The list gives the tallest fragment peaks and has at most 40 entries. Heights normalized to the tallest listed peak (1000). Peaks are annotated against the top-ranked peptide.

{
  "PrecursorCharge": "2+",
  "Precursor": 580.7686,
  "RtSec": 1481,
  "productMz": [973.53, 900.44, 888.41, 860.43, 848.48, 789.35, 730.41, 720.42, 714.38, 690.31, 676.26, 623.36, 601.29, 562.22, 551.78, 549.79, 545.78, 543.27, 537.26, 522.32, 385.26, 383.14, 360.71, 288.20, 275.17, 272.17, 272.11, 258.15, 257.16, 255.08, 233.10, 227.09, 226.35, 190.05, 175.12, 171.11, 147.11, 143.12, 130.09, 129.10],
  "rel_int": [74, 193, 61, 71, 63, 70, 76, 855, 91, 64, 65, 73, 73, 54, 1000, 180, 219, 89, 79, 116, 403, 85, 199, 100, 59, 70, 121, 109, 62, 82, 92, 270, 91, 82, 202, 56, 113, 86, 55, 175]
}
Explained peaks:
| m/z | ion |
|---|---|
| 175.12 | y1 |
| 900.44 | y8 |
| 233.10 | a2 |
| 714.38 | y6 |
| 601.29 | y5 |
| 272.17 | y2 |
Candidates, best first:
1) MEGELAEEPR 90%
Bonds covered: 5 of 9 | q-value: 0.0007 | Precursor neutral mass: 1159.523 Da | Order not fixed by the main ion series: M1-E2, G3-E4, A6-E8

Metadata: Source species: Homo sapiens. Enzyme: trypsin. Fragment spectra were generated by HCD and measured on Orbitrap Exploris 480.